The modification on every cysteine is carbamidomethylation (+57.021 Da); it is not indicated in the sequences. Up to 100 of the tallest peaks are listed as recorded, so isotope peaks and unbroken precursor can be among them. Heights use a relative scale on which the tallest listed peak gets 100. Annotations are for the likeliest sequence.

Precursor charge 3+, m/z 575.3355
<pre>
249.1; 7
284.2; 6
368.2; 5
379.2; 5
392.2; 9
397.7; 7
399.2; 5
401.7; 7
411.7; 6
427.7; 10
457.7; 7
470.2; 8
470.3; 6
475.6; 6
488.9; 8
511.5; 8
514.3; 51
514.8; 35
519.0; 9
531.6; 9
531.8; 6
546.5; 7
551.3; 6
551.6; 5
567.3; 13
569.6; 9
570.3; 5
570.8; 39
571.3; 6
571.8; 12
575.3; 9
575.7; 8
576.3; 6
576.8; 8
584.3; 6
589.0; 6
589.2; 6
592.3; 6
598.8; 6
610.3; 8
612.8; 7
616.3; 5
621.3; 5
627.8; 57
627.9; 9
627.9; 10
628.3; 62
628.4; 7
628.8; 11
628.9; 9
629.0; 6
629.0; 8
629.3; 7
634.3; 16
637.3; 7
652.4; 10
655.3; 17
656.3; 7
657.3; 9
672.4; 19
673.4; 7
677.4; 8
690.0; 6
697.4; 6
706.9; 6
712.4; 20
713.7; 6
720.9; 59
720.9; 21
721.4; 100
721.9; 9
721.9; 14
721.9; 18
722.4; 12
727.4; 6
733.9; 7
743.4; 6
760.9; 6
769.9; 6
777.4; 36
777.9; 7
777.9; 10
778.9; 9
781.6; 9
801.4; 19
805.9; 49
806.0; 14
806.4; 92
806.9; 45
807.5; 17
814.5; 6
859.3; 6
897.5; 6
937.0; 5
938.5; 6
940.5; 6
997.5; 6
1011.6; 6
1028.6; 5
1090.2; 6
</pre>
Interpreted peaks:
672.4: y5
801.4: y6 +E
457.7: y7^2+ +L
514.3: y8^2+ +L
570.8: y9^2+ +L
628.3: y10^2+ +N
721.4: y11^2+ +W
777.4: y12^2+ +L
519.0: y12^3+
806.4: y13^2+ +G
284.2: b3 +IGL
470.2: b4 +W
584.3: b5 +N
697.4: b6 +L
655.3: y5-NH3
567.3: b5-NH3
569.6: precursor-H2O^3+
656.3: y5-NH3 M+1
673.4: y5 M+1
Potential peptides:
  IGLWNLLLEPFRPR: very strong
PTMs: none; Error: -5.0 ppm; Bond coverage: 9 of 13; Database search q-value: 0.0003; From protein: Protoporphyrinogen oxidase (F5BT23); Observed mass: 1722.985 Da; Order not shown by the fragments: P10-R14

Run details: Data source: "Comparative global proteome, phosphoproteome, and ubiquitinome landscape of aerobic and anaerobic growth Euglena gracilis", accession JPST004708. The biological material was derived from Euglena gracilis. Recorded for this sample: strain: NIES-48; material: cells; treatment: aerobic; medium: nitrogen-free modified Cramer-Myers medium pH 3.5; extract: K-epsilon-GG ubiquitin remnant peptide enrichment; method: timsTOF HT, 60 min gradient, DDA. Digestion enzyme: trypsin. The fragment scans are low resolution (about ±0.5 m/z).